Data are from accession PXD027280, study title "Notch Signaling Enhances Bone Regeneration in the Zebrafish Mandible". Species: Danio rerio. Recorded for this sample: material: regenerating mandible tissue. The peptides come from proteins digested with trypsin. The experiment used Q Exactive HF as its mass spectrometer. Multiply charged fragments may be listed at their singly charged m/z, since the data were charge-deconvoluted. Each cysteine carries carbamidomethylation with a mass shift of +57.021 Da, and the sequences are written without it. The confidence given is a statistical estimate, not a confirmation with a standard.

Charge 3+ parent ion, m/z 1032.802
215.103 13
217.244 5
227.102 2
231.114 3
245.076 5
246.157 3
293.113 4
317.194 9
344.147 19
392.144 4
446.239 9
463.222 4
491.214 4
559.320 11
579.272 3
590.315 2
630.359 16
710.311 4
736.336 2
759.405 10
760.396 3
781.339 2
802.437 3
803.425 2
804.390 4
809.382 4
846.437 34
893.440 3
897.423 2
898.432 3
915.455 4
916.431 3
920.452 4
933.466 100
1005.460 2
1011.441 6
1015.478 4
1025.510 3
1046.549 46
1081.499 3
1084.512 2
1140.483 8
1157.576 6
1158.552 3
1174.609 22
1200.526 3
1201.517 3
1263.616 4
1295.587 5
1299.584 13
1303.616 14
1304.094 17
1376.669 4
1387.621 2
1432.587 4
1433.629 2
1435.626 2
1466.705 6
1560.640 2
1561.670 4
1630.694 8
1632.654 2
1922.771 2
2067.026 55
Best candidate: VDEFPLCAHMVSDEYEQLSSEALEAAR
Conf.: 99%
Alternative assignments: n/a
Mods: only the fixed ones
Formula: C132H202N34O48S2
Explained intensity: 68%
Backbone bonds with an ion: 16 of 26
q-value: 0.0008
Protein match: Large ribosomal subunit protein uL16 (rpl10, Q7ZV96)
Protein positions: 43-69
Species: Danio rerio
Precursor neutral mass: 3095.384 Da
Labelled peaks:
- b2, 215.103
- int(MV), 231.114
- int(DE), 245.076
- y2, 246.157
- int(EY), 293.113
- y3, 317.194
- b3, 344.147
- int(DEF), 392.144
- y4, 446.239
- a4, 463.222
- b4, 491.214
- y5, 559.320
- int(PLCAH), 579.272
- y6, 630.359
- int(PLCAHM), 710.311
- y7, 759.405
- y8, 846.437
- y9-H2O, 915.455
- y9-NH3, 916.431
- y9, 933.466
- y18-H2O^2, 1005.460
- y10, 1046.549
- y11-NH3, 1157.576
- y11, 1174.609
- b10, 1200.526
- b11, 1299.584
- y23^2, 1303.616
- y13, 1466.705
- b14, 1630.694